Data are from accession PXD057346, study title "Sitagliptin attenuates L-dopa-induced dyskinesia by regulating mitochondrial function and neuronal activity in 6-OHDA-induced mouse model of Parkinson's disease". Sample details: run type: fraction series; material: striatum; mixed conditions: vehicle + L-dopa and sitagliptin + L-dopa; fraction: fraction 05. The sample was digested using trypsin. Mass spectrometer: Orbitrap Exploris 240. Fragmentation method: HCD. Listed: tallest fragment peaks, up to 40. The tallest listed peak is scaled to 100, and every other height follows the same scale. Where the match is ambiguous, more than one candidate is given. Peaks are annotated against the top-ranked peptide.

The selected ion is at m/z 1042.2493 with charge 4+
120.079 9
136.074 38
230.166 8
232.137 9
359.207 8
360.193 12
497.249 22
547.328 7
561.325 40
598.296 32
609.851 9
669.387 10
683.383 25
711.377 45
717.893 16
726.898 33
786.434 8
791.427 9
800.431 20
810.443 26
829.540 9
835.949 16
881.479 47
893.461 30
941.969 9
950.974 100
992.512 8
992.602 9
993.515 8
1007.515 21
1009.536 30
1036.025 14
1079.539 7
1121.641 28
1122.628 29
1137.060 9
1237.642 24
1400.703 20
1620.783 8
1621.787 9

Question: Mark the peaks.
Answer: y_2 +GR at 232.137 | y_3 +Q at 360.193 | y_4 +H at 497.249 | y_5 +T at 598.296 | y_6 +L at 711.377 | y_7 +V at 810.443 | y_8 +A at 881.479 | y_9 +Q at 1009.536 | y_10 +L at 1122.628 | y_11 +D at 1237.642 | y_12 +Y at 1400.703 | y_14 +GY at 1620.783 | b_1 +(tmt)-E at 359.207 | b_3 +IK(tmt) at 829.540 | b_4 +Y at 992.602 | b_5 +E at 1121.641 | b_5^2 at 561.325 | b_6^2 +P at 609.851 | b_7^2 +F at 683.383 | b_8^2 +S at 726.898 | b_9^2 +F at 800.431 | b_10^2 +A at 835.949 | b_11^2 +D at 893.461 | b_12^2 +D at 950.974 | b_13^2 +I at 1007.515 | b_14^2 +G at 1036.025 | b_15^2 +S at 1079.539 | y_9-NH3 at 992.512 | b_8-H2O^2 at 717.893 | b_9-H2O^2 at 791.427 | b_12-H2O^2 at 941.969 | imm(F) at 120.079 | imm(Y) at 136.074 | tag ion at 230.166 | y_9-NH3 iso1 at 993.515 | y_14 iso1 at 1621.787

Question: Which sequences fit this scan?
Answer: {"(tmt)-EIK(tmt)YEPFSFADDIGSNNC(cam)GYYDLQAVLTHQGR": "99%"}

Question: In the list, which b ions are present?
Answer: b1, b3, b4, b5, b6, b7, b8, b9, b10, b11, b12, b13, b14 and b15.

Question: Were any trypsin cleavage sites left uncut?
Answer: 1, C-terminal to K3.

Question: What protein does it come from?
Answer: Ubiquitin carboxyl-terminal hydrolase 14 (Usp14, Q9JMA1), residues 397 to 428.

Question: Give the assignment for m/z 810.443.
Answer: Peak at m/z 810.443, assigned y_7: the last 7 residues (VLTHQGR), charge 1+.